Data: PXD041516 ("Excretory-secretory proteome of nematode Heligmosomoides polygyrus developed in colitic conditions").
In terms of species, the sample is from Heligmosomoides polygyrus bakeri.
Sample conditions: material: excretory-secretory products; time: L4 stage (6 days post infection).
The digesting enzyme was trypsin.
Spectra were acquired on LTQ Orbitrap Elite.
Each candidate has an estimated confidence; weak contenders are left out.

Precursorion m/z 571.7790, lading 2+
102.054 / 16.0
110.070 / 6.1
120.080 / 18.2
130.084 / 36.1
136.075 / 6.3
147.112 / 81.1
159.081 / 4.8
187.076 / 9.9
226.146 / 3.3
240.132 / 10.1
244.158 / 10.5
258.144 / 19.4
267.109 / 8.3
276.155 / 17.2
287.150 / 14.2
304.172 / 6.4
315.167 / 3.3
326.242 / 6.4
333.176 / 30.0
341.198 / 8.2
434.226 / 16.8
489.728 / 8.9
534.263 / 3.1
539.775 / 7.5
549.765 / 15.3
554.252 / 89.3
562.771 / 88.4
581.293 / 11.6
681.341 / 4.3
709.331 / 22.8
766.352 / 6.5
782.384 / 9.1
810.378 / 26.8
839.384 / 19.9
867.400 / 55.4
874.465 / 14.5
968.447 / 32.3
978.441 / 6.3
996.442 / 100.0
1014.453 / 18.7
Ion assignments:
ion	m/z
y1	147.112
y2	276.155
y3	333.176
y4	434.226
y5	581.293
y7	839.384
b2	304.172
b5	709.331
b6	810.378
b7	867.400
b8	996.442
y1-NH3	130.084
y2-H2O	258.144
y3-H2O	315.167
b2-NH3	287.150
b8-H2O	978.441
a6	782.384
a8	968.447
p-H2O^2	562.771
E immonium	102.054
F immonium	120.080
Suggested sequence: FREEFTGEK
Chance of being right: 99%
Other possibilities: none close
Theoretical neutral mass: 1141.5404 Da; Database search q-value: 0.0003; From protein: SERPIN domain-containing protein (HPBE_LOCUS17529, A0A183G711); Observed mass: 1141.543 Da; Residues whose order the peaks leave open: F1-R2